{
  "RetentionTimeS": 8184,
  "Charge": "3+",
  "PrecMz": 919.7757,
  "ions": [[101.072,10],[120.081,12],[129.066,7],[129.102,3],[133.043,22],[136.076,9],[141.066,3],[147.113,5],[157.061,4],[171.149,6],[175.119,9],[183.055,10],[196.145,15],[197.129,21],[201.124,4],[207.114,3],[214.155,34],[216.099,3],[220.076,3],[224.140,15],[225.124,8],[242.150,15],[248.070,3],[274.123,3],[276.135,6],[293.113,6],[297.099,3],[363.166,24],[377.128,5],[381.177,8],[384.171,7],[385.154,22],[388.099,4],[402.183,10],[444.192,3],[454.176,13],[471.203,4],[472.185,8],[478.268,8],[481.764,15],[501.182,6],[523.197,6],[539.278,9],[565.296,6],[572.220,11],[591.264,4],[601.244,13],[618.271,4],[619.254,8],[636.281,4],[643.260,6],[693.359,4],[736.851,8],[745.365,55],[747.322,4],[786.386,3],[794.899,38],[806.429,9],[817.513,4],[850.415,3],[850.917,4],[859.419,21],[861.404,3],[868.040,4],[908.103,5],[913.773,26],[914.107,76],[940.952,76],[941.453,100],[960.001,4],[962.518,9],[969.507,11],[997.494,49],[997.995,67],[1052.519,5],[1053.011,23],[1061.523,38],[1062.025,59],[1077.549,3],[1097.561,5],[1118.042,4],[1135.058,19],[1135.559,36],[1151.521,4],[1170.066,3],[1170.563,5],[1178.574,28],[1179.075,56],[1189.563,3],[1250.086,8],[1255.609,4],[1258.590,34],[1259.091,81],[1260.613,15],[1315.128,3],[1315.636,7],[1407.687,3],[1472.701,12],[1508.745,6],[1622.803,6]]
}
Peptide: QLC[Carbamidomethyl]SFQIYEVPWEDRMSLVNSR (secure, 99%)
Modified residues: carbamidomethylation on C3
Formula: C121H185N33O37S2
Precursor mass error: +0.1 ppm
Taxon: Homo sapiens
Order taken from the database: P11-E13, R15-S21
Fragment matches: 941.45 = y15²⁺ 13C, 1259.09 = y20²⁺ 13C, 914.11 = precursor-NH3³⁺, 940.95 = y15²⁺, 998.00 = y16²⁺ 13C, 1062.03 = y17²⁺ 13C, 1179.08 = y19²⁺ 13C, 745.37 = y12²⁺, 997.49 = y16²⁺, 1061.52 = y17²⁺, 794.90 = y13²⁺, 1135.56 = y18²⁺ 13C, 1258.59 = y20²⁺, 214.16 = a2, 1178.57 = y19²⁺, 913.77 = precursor-H2O³⁺, 363.17 = int(SFQ), 1053.01 = y17-NH3²⁺, 133.04 = immonium C(cam), 385.15 = b3-NH3, 197.13 = int(VP), 859.42 = y14²⁺, 1135.06 = y18²⁺, 224.14 = b2-H2O, 242.15 = b2, 481.76 = y8²⁺, 120.08 = immonium F, 1472.70 = y12-NH3, 101.07 = a1, 402.18 = b3, 962.52 = y8, 136.08 = immonium Y, 175.12 = y1, 539.28 = y9²⁺, 225.12 = b2-NH3, 1250.09 = y20-NH3²⁺, 619.25 = b5-NH3, 736.85 = y12-NH3²⁺, 472.19 = b4-NH3, 1315.64 = y21²⁺ 13C, 384.17 = b3-H2O, 276.14 = int(FQ), 293.11 = int(YE), 523.20 = int(C[Carbamidomethyl]SFQ), 1170.56 = y19-NH3²⁺ 13C, 1052.52 = y17-H2O²⁺, 618.27 = b5-H2O, 1151.52 = b9-H2O, 201.12 = int(SL), 636.28 = b5, 850.92 = y14-H2O²⁺ 13C, 471.20 = b4-H2O, 1315.13 = y21²⁺, 274.12 = int(LC[Carbamidomethyl]), 1170.07 = y19-NH3²⁺, 248.07 = int(C[Carbamidomethyl]S), 220.08 = int(C[Carbamidomethyl]S-CO), 1077.55 = y9, 1189.56 = y10-NH3, 850.42 = y14-H2O²⁺, 786.39 = y13-NH3²⁺

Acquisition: Organism of origin: Homo sapiens. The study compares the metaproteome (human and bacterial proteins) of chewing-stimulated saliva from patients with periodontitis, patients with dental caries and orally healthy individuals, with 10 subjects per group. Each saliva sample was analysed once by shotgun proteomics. Recorded for this sample: material: stimulated saliva; extract: LysC and trypsin digest; method: nano-LC C18 reversed phase, Q Exactive HF, top12 DDA HCD. The protease here was trypsin. These are HCD spectra.